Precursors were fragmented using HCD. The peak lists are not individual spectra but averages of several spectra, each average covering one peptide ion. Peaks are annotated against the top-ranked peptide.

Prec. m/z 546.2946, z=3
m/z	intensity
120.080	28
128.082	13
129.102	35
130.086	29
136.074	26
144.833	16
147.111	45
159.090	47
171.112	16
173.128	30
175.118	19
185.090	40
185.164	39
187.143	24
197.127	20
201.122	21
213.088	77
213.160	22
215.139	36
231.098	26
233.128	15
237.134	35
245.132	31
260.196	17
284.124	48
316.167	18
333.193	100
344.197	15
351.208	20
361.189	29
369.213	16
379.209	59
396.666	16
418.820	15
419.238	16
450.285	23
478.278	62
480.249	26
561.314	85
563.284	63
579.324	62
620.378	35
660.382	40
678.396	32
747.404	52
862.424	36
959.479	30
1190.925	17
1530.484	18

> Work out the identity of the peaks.
y1 (147.11); y2 (333.19); y4 (563.28); y6 (747.40); y7 (862.42); y8 (959.48); y8²⁺ (480.25); b4 (379.21); b5 (478.28); b6 (579.32); b7 (678.40); y1-H2O (129.10); y1-NH3 (130.09); y2-NH3 (316.17); b6-H2O (561.31); b7-H2O (660.38); a4 (351.21); a5 (450.29); internal AV (171.11); internal VT-CO (173.13); internal PD-CO (185.09); internal IT-CO (187.14); internal VP (197.13); internal VT (201.12); internal PD (213.09); internal IT (215.14); internal TE (231.10); internal VH (237.13); internal PDA (284.12); Imm-W (159.09)

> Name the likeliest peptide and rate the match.
AAVHVTVPDAITEWK
How sure: 99%

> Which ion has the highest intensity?
m/z 333.193 is identified as y2, representing the last 2 residues (WK), charge 1+.